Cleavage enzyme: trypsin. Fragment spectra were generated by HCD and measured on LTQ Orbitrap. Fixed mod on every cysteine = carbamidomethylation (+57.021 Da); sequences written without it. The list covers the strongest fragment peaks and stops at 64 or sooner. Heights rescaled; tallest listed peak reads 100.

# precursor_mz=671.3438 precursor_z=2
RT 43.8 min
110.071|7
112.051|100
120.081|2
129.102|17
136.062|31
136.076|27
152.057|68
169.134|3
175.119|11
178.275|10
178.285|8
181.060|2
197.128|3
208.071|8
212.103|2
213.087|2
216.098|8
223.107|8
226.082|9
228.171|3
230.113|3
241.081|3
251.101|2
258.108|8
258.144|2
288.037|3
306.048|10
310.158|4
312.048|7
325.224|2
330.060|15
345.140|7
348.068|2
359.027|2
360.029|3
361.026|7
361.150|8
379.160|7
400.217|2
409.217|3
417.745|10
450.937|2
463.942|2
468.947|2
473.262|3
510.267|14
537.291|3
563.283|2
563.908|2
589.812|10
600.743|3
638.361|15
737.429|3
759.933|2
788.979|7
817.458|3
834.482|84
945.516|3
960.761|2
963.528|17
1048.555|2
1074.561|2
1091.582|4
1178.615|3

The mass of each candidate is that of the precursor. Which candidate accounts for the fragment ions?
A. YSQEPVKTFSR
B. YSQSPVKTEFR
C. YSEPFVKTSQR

A fits best. In terms of matched b and y ions, the counts are 13 for A, 7 for B and 5 for C.

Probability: 0.99
Interpreted peaks:
y1: 175.119
y3: 409.217
y4: 510.267
y5: 638.361
y6: 737.429
y7: 834.482
y7²⁺: 417.745
y8: 963.528
y9: 1091.582
y10: 1178.615
y10²⁺: 589.812
b2: 251.101
b3: 379.160
y7-NH3: 817.458
y8-H2O: 945.516
y8-H2O²⁺: 473.262
y9-NH3: 1074.561
y9-H2O²⁺: 537.291
b3-H2O: 361.150
a2: 223.107
internal PVK: 325.224
internal SQE: 345.140
immonium F: 120.081
immonium Y: 136.076